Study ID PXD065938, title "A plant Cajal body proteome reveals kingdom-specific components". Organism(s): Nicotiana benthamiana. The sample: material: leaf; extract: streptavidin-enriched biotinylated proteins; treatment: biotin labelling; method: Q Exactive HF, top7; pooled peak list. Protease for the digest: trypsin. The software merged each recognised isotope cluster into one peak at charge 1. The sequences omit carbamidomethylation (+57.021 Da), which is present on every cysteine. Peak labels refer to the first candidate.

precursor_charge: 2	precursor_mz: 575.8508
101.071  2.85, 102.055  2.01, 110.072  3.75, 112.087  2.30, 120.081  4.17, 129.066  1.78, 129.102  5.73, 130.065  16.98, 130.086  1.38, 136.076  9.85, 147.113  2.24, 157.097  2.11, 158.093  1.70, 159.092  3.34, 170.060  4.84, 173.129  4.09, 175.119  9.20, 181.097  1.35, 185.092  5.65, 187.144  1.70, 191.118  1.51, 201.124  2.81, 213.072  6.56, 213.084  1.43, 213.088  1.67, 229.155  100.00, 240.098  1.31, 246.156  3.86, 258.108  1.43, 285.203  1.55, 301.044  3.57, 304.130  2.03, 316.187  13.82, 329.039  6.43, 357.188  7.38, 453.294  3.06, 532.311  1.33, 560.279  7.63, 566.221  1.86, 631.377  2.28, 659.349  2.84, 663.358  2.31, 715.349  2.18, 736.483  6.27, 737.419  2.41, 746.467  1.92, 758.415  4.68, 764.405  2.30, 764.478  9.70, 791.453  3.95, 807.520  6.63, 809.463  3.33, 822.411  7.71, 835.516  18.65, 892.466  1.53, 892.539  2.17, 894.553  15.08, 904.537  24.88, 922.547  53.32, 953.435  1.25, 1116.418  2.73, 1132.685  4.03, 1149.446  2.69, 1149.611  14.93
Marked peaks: R-NH3 immonium at 112.087; int SP-CO at 157.097; int SP at 185.092; y(2) at 229.155; b(2) at 285.203; y(3) at 316.187; b(4) at 453.294; a(7) at 736.483; b(7)-H2O at 746.467; b(7) at 764.478; a(8) at 807.520; b(8) at 835.516; a(9) at 894.553; b(9)-H2O at 904.537; b(9) at 922.547
Proposed sequence: RKPAPTIASPL
Est. probability: 0.99
Next best: none found
Modified residues: none | Molecular formula: C52H91N15O14 | Calculated mass: 1149.6870 Da | Intensity explained: 58% | Observed mass: 1149.687 Da | Termini: one end was not made by the enzyme | Residues the ladder does not order: R1-K2, P3-A4, P5-I7, P10-L11